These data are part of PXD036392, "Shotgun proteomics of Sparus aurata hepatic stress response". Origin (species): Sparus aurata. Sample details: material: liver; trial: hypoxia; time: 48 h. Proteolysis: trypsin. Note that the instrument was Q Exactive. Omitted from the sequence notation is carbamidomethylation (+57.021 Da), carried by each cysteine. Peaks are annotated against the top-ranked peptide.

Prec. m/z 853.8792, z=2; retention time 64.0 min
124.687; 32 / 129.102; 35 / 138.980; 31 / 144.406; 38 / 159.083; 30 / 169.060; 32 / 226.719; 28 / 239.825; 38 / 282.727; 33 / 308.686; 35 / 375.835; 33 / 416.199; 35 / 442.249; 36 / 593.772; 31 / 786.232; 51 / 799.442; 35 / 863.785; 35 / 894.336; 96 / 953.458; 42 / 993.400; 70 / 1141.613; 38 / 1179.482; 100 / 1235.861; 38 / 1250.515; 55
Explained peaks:
- 169.060: b2-NH3
- 894.336: y8
- 993.400: y9
- 1179.482: y10
- 1250.515: y11
Candidates, best first:
- GQGTIAWVNCGDSEGR: 90%
Calculated monoisotopic mass: 1705.7478 Da | Mass error: -2.3 ppm | Intensity explained: 34% | Taxon: Sparus aurata | Stretches of unproven order: G1-I5, N9-R16